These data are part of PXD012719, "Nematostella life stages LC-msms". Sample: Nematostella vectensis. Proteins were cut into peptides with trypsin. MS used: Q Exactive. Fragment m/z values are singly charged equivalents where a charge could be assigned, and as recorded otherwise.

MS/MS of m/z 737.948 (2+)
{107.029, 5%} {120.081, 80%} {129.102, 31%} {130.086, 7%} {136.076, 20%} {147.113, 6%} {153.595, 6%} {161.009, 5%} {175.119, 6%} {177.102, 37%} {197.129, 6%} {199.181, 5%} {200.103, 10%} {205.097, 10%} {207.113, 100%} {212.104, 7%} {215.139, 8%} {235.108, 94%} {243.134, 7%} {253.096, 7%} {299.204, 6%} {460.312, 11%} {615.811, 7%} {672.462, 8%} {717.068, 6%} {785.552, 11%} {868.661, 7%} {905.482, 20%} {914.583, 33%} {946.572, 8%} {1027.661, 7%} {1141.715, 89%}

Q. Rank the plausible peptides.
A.
1. SFVGGLELIVSLLK (near certain, 99%)

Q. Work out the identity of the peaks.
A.
mz,ion
207.11,a2
235.11,b2
1141.72,y11
120.08,imm(F)
914.58,y8
129.10,y1-18
785.55,y7
460.31,y4
215.14,internal-LE-28
672.46,y6
243.13,internal-LE
1027.66,y9
130.09,y1-17
147.11,y1

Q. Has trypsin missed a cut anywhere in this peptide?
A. No site was missed.

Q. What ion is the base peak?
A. m/z 207.113 is assigned as a2, that is, the first 2 residues (SF), charge 1+, minus CO.

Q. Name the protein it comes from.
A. Armadillo repeat-containing protein 4 (NEMVEDRAFT_v1g96973, A7RXR2), residues 660 to 673.